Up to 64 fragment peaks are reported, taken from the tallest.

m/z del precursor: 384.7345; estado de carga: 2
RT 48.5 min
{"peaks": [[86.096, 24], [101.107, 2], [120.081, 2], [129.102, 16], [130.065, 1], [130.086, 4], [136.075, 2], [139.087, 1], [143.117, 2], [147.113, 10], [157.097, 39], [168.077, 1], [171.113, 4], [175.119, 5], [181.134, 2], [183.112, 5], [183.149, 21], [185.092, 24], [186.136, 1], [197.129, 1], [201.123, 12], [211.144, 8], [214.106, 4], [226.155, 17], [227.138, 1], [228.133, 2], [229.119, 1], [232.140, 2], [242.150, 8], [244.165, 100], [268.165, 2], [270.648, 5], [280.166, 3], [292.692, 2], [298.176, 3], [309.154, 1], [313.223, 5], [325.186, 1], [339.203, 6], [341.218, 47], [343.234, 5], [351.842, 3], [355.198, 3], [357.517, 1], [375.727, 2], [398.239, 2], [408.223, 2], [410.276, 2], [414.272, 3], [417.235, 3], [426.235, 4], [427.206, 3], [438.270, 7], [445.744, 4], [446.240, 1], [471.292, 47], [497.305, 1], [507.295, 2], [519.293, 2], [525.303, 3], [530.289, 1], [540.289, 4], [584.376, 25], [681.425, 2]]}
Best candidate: SPIGAVPK
Posterior probability: 99%
PTMs: none
Molecular formula: C35H61N9O10
Calculated mass: 767.4541 Da
Error: +0.4 ppm
Matched intensity: 86%
Backbone bonds with an ion: 7 of 7
Measured neutral mass: 767.454 Da
What each peak is: L/I immonium (86.096) | K immonium (101.107) | y1-H2O+ (129.102) | y1-NH3+ (130.086) | int(IG-CO) (143.117) | y1+ (147.113) | a2+ (157.097) | int(IG) (171.113) | int(PI-CO) (183.149) | b2+ (185.092) | int(VP) (197.129) | int(PI) (211.144) | y2-H2O+ (226.155) | y2-NH3+ (227.138) | int(GAV) (228.133) | int(IGA) (242.150) | y2+ (244.165) | int(PIG) (268.165) | b3-H2O+ (280.166) | y6++ (292.692) | b3+ (298.176) | int(GAVP) (325.186) | int(PIGA) (339.203) | y7++ (341.218) | y3+ (343.234) | b4+ (355.198) | p-H2O++ (375.727) | a5+ (398.239) | b5-H2O+ (408.223) | y4+ (414.272) | b5+ (426.235) | int(PIGAV) (438.270) | y5+ (471.292) | a6+ (497.305) | b6-H2O+ (507.295) | b6+ (525.303) | y6+ (584.376) | y7+ (681.425)

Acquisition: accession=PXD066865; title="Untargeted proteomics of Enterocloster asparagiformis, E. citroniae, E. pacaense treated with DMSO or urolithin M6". Sample details: material: cell lysate; treatment: vehicle (DMSO); time: 4 h. Protease used: trypsin. Instrument = Orbitrap Fusion.